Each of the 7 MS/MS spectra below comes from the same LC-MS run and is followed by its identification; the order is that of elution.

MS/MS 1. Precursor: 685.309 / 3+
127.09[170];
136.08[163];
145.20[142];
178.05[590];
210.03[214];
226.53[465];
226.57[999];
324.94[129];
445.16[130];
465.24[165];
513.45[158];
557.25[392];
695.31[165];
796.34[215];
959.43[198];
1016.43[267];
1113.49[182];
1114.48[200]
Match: VWKEDPDAPGYTDDGFGGK
Confidence: 90%
Competing matches: none close
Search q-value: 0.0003
Annotation: 136.08 Imm-Y, 465.24 y(5), 557.25 y(11)^2, 695.31 y(7), 796.34 y(8), 1016.43 y(10), 1113.49 y(11)

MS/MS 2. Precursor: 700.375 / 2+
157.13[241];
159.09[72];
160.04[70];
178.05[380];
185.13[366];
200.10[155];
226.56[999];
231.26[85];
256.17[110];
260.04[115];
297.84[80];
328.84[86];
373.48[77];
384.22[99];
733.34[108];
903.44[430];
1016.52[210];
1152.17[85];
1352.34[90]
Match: ALAQLGIENDVEK
Confidence: 90%
Competing matches: none close
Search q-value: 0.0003
Annotation: 157.13 a(2), 185.13 b(2), 200.10 internal AQ, 256.17 b(3), 384.22 b(4), 733.34 y(6), 903.44 y(8), 1016.52 y(9)

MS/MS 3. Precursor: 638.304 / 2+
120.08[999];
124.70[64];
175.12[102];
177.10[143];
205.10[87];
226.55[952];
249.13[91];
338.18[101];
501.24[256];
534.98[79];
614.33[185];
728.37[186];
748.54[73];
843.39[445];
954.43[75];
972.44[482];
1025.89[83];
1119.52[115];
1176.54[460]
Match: VGFEDNIYYR
Confidence: 99%
Competing matches: none close
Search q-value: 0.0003
Annotation: 120.08 Imm-F, 175.12 y(1), 177.10 internal GF-CO, 205.10 internal GF, 338.18 y(2), 501.24 y(3), 614.33 y(4), 728.37 y(5), 843.39 y(6), 954.43 y(7)-H2O, 972.44 y(7), 1119.52 y(8), 1176.54 y(9)

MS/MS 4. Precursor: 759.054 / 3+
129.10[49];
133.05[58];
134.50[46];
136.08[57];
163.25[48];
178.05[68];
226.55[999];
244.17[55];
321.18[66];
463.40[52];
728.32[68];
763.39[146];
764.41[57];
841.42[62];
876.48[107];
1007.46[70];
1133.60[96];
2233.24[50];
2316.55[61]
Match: SKGYEYITTVEQLNTVQSSK
Confidence: 90%
Competing matches: none close
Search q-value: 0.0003
Annotation: 129.10 y(1)-H2O, 136.08 Imm-Y, 321.18 y(3), 728.32 b(6), 763.39 y(7), 841.42 b(7), 876.48 y(8), 1133.60 y(10)

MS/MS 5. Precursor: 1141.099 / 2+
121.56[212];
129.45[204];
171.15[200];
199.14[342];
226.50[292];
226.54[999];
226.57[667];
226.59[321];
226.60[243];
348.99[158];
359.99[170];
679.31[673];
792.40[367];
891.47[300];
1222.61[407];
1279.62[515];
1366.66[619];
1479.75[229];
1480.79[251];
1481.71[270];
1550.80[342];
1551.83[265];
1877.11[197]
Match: VVVGTFQALSGPYAVIGQEMSK
Confidence: 90%
Competing matches: none close
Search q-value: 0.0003
Annotation: 171.15 a(2), 199.14 b(2), 679.31 y(6), 792.40 y(7), 891.47 y(8), 1222.61 y(11), 1279.62 y(12), 1366.66 y(13), 1479.75 y(14), 1550.80 y(15)

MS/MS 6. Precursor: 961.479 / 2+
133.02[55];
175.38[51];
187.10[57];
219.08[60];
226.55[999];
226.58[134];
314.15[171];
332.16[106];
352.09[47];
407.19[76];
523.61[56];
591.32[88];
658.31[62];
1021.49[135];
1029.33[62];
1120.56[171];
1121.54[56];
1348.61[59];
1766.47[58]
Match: MSILEDIVSLDDALMEK
Confidence: 90%
Competing matches: none close
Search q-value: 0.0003
Annotation: 219.08 b(2), 314.15 b(3)-H2O, 332.16 b(3), 407.19 y(3), 591.32 y(5), 1021.49 y(9), 1120.56 y(10)

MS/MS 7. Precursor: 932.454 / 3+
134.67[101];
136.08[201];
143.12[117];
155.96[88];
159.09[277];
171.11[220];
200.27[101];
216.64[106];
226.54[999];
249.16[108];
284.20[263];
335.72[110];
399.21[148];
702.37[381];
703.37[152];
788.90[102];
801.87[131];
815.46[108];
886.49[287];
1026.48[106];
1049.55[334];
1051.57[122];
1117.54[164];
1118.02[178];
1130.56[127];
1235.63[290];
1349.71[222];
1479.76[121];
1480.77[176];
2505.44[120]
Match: GLLYDPEGGPMWMLWYAIFGVHSR
Confidence: 90%
Competing matches: none close
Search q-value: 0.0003
Annotation: 136.08 Imm-Y, 143.12 a(2), 159.09 Imm-W, 171.11 b(2), 284.20 b(3), 399.21 y(3), 702.37 y(6), 815.46 y(7), 886.49 y(8), 1049.55 y(9), 1117.54 y(19)^2, 1235.63 y(10), 1479.76 y(12), 1480.77 y(12) M+1

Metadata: The sample was prepared from Fervidobacterium pennivorans DSM 9078. Experimental condition: strain: DSM 9078; genome: CP003260. Digestion of the proteins employed trypsin. Instrument used: Orbitrap Exploris 480.